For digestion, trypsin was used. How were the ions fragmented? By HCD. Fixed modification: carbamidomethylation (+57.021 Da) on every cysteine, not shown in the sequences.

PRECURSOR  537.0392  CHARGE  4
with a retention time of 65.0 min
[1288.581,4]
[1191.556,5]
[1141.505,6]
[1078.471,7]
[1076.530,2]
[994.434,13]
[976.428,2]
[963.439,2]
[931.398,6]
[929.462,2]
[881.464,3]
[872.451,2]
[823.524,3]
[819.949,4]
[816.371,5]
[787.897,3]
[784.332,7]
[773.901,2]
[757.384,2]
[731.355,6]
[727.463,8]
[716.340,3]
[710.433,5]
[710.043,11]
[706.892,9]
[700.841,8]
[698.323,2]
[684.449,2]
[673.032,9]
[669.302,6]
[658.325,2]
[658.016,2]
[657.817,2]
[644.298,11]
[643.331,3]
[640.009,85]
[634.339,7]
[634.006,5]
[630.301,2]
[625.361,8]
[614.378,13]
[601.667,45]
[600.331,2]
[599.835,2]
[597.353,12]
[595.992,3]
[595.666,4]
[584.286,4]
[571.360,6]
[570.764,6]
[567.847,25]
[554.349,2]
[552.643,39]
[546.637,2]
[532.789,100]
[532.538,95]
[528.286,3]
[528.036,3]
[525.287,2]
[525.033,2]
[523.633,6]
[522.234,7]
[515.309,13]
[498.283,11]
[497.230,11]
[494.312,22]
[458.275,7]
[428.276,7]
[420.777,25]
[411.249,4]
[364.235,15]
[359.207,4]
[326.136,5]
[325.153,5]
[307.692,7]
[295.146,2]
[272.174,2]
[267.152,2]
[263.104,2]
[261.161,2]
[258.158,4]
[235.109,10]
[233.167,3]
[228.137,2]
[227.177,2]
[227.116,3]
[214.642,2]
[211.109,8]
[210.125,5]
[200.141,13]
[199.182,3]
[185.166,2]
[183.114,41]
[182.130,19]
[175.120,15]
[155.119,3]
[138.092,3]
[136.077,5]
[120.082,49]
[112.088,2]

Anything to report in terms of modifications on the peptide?
No, none to report.

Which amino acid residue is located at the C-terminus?
Arginine [R].

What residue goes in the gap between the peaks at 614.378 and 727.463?
With a residue mass of 113.084, leucine or isoleucine (L/I) matches the gap of 113.085.

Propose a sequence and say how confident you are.
QVDFSRYDFFLLVSPRR
Confidence in the match: almost certain, 99%

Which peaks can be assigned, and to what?
| m/z | ion |
|---|---|
| 112.09 | imm R-NH3 |
| 120.08 | imm F |
| 136.08 | imm Y |
| 175.12 | y1 |
| 199.18 | internal-LL-CO |
| 200.14 | a2 |
| 210.13 | b2-H2O |
| 211.11 | b2-NH3 |
| 214.64 | y3 2+ |
| 227.18 | internal-LL |
| 228.14 | b2 |
| 233.17 | internal-FL-CO |
| 235.11 | internal-FS |
| 258.16 | y4 2+ |
| 261.16 | internal-FL |
| 263.10 | internal-DF |
| 267.15 | internal-FF-CO |
| 295.15 | internal-FF |
| 307.69 | y5 2+ |
| 325.15 | b3-H2O |
| 326.14 | b3-NH3 |
| 364.24 | y6 2+ |
| 411.25 | y3-NH3 |
| 420.78 | y7 2+ |
| 428.28 | y3 |
| 494.31 | y8 2+ |
| 497.23 | b8-H2O 2+ |
| 498.28 | y4-NH3 |
| 515.31 | y4 |
| 522.23 | internal-SRYD |
| 523.63 | y12 3+ |
| 532.54 | prec-H2O 4+ |
| 532.79 | prec-NH3 4+ |
| 552.64 | y13 3+ |
| 567.85 | y9 2+ |
| 570.76 | b9-H2O 2+ |
| 597.35 | y5-NH3 |
| 601.67 | y14 3+ |
| 614.38 | y5 |
| 625.36 | y10 2+ |
| 640.01 | y15 3+ |
| 644.30 | b10-H2O 2+ |
| 673.03 | y16 3+ |
| 700.84 | b11-H2O 2+ |
| 706.89 | y11 2+ |
| 710.43 | y6-NH3 |
| 716.34 | b6-NH3 |
| 727.46 | y6 |
| 757.38 | b12-H2O 2+ |
| 819.95 | y13-NH3 2+ |
| 823.52 | y7-NH3 |
| 994.43 | b8-NH3 |
| 1141.51 | b9-NH3 |
| 1288.58 | b10-NH3 |

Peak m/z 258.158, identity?
m/z: 258.158 | Ion: y4 2+ | Description: the last 4 residues (SPRR), charge 2+

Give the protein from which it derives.
Interferon-inducible GTPase 5 (IRGC, Q6NXR0), residues 128 to 144.

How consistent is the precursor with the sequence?
Error in ppm: +5.1 (calculated m/z 537.0365).